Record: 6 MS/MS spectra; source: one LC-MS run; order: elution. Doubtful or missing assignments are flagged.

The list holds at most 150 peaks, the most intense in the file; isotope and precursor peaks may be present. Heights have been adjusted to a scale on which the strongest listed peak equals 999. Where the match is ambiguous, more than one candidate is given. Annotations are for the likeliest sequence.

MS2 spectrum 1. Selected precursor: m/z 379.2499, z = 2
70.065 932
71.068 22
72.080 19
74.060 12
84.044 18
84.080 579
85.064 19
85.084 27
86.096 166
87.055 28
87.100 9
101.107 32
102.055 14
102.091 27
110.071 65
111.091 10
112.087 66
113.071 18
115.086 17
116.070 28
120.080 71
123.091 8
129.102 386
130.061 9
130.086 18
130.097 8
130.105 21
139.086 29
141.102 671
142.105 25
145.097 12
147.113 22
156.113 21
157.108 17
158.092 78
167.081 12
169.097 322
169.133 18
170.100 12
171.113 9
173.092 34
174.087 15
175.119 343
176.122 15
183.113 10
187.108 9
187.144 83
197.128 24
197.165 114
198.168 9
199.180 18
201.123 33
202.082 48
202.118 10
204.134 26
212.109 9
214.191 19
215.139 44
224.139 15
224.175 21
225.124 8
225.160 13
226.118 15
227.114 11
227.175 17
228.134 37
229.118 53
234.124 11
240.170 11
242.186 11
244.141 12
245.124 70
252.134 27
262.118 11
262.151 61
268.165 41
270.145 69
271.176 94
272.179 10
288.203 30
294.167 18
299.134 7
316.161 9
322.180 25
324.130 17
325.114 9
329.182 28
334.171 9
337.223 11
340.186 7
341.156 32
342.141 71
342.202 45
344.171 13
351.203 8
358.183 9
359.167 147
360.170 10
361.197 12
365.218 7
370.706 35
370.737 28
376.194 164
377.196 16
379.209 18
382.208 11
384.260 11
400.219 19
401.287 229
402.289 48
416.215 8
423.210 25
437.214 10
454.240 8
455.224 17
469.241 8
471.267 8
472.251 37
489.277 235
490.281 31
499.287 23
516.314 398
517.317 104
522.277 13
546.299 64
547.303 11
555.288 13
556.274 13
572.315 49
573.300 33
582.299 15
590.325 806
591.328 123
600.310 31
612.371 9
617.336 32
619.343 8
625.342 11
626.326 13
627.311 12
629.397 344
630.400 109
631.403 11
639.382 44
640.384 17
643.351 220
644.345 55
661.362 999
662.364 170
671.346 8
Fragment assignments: none
Proposed sequence: unknown

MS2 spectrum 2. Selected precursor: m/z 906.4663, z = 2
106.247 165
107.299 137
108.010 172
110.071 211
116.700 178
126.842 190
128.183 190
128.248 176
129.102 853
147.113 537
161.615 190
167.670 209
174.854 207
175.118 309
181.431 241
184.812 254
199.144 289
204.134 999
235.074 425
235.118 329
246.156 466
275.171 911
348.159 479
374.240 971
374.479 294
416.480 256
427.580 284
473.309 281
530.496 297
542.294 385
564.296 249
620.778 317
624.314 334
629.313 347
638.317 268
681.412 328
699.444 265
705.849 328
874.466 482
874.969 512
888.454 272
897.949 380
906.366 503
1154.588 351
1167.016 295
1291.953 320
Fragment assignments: none
Proposed sequence: unidentified

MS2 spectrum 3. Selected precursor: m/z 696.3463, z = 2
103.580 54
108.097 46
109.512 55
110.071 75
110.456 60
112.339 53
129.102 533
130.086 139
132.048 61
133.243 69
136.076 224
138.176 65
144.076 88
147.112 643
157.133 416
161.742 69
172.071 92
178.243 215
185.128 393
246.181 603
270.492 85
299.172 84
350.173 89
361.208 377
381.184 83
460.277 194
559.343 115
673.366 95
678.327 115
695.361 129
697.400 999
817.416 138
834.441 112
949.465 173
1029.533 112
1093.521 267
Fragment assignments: none
Proposed sequence: no confident match

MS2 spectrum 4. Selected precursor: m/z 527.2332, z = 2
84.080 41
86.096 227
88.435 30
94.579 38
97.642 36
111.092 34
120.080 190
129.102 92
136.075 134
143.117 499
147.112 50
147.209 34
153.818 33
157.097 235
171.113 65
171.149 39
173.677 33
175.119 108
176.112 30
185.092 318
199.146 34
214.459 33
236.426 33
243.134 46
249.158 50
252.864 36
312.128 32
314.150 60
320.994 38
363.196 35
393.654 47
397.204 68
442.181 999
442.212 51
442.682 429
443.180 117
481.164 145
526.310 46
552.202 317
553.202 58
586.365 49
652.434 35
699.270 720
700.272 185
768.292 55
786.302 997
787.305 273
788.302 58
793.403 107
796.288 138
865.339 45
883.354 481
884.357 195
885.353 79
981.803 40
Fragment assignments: none
Proposed sequence: no peptide assigned

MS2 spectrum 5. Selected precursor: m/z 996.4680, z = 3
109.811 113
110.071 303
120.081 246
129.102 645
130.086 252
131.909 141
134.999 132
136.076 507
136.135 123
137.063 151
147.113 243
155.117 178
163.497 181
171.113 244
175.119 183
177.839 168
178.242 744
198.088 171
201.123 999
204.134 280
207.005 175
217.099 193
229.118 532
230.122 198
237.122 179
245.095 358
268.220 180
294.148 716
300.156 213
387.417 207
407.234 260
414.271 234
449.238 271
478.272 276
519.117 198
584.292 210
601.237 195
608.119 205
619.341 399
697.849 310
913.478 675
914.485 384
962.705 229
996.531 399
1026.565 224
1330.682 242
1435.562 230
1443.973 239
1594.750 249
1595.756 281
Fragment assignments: none
Proposed sequence: unknown

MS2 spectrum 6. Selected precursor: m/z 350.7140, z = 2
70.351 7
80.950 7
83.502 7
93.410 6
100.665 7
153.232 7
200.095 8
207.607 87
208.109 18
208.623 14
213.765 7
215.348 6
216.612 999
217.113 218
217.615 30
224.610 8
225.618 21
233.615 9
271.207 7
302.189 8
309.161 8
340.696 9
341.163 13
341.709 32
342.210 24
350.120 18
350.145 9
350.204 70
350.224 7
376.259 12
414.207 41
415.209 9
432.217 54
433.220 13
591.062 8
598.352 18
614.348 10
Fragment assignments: none
Proposed sequence: not identified

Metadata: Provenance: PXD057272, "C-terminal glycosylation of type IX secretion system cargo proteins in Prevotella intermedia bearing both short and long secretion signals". The sample was prepared from Prevotella intermedia ATCC 25611 = DSM 20706. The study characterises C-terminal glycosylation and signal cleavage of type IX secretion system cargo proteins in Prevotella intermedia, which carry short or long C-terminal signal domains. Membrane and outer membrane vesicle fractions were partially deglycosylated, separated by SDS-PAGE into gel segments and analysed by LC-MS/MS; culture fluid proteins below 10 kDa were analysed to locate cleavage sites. Sample details: strain: ATCC 25611; medium: brain-heart infusion and tryptic soy broth with hemin, vitamin K and cysteine; time: 24 h growth. Peptides were produced with trypsin as the protease. Note that the instrument was Orbitrap Fusion Lumos.